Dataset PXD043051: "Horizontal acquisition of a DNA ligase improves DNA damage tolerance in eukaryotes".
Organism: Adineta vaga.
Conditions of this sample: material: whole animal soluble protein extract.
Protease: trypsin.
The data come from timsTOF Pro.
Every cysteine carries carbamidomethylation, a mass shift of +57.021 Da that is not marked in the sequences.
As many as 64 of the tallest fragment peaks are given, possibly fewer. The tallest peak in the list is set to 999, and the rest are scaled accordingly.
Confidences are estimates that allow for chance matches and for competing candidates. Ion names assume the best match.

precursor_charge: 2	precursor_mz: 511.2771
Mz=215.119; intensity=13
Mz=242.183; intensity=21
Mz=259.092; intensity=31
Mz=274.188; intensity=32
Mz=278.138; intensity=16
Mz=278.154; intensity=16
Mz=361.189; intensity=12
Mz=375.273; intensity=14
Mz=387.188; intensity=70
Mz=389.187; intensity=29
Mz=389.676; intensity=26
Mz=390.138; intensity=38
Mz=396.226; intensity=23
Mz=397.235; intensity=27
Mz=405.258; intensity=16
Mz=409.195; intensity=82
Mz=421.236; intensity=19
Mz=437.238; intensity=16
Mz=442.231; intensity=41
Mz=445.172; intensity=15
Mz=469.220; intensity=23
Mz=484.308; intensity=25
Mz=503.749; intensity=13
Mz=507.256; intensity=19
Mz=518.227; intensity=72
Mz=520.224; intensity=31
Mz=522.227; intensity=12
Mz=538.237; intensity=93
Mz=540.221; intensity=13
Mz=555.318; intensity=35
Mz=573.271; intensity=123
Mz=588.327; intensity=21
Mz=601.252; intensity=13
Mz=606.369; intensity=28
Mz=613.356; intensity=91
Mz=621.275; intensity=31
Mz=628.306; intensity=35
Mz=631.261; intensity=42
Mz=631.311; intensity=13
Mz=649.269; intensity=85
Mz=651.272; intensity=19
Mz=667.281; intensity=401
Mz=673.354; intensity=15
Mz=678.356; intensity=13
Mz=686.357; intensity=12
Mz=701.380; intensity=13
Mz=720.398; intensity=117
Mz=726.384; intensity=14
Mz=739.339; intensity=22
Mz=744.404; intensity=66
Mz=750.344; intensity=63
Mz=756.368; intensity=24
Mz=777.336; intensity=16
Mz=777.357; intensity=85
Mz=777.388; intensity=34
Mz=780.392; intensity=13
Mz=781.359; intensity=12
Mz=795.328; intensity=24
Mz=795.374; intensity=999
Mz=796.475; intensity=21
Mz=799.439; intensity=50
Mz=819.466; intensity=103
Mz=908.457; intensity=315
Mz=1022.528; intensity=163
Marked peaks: 278.154 = y2 +MK, 409.195 = y3 +M, 538.237 = y4 +E, 667.281 = y5 +E, 795.374 = y6 +K, 908.457 = y7 +I, 484.308 = b4, 613.356 = b5 +E, 744.404 = b6 +M, 520.224 = y4-H2O, 649.269 = y5-H2O, 777.357 = y6-H2O, 389.187 = y6-H2O^2, 389.676 = y6-NH3^2, 726.384 = b6-H2O, 259.092 = EE internal, 387.188 = KEE internal, 518.227 = KEEM internal
Possible sequences:
#1 LIKEEMMK: high
Formula: C44H80N10O13S2
Monoisotopic mass: 1020.5348 Da
Explained intensity: 63%